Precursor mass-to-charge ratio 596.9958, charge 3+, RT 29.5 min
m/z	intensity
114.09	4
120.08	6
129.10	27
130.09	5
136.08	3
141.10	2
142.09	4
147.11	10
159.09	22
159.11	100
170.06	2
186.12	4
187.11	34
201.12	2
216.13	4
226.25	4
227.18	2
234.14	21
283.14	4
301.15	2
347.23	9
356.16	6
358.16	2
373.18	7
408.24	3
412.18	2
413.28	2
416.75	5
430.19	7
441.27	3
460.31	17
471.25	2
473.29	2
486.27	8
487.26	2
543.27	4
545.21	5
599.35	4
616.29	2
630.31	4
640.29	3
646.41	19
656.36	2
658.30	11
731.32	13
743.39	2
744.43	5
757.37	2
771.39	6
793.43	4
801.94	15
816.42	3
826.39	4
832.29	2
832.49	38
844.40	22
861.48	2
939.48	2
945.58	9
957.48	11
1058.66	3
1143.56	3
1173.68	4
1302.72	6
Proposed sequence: SVDGKEDLIWK(cm)LLSK
Estimated probability: 0.75
Close rivals: something unlisted 0.25
Precursor neutral mass: 1787.966 Da
Peak labels: y1-H2O at 129.10; y1-NH3 at 130.09; y1 at 147.11; W immonium at 159.09; a2 at 159.11; internal GK at 186.12; b2 at 187.11; internal LS at 201.12; y2-H2O at 216.13; internal LI at 227.18; y2 at 234.14; internal DGK at 301.15; y3 at 347.23; internal EDL at 358.16; internal WK(cm) at 373.18; y6-NH3++ at 408.24; internal K(cm)LL at 413.28; y6++ at 416.75; internal DGKE at 430.19; y4 at 460.31; y7++ at 473.29; internal IWK(cm) at 486.27; internal LIWK(cm) at 599.35; b6 at 616.29; y5 at 646.41; b7 at 731.32; y12++ at 744.43; y13-NH3++ at 793.43; y13++ at 801.94; b8-H2O at 826.39; y6 at 832.49; b8 at 844.40; b9-H2O at 939.48; y7 at 945.58; b9 at 957.48; y8 at 1058.66; b10 at 1143.56; y9 at 1173.68; y10 at 1302.72

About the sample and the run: Protein digestion was performed with trypsin. Tandem mass spectra were obtained on Orbitrap Exploris 480.